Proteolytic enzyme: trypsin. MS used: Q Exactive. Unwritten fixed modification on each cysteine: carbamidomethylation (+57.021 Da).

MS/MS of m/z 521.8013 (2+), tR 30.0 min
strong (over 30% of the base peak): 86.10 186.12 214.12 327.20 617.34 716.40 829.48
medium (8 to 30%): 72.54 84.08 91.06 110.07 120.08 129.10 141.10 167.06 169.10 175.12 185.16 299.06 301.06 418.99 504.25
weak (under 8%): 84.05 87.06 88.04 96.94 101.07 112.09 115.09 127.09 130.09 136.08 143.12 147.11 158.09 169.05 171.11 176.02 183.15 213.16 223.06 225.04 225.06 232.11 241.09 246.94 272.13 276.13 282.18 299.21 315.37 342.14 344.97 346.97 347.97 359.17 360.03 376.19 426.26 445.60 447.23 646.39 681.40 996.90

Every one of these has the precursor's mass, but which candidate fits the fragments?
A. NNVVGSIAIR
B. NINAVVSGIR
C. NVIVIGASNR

Option C. The b and y ion matches total 1 for A, 1 for B and 10 for C.

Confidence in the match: 99%
Peak annotations:
86.10,imm L/I
87.06,a1
112.09,imm R-NH3
143.12,internal-IG-CO
158.09,y1-NH3
171.11,internal-IG
175.12,y1
185.16,internal-VI-CO
186.12,a2
213.16,internal-VI
214.12,b2
272.13,y2-NH3
299.21,a3
327.20,b3
359.17,y3-NH3
376.19,y3
426.26,b4
447.23,y4
504.25,y5
617.34,y6
716.40,y7
829.48,y8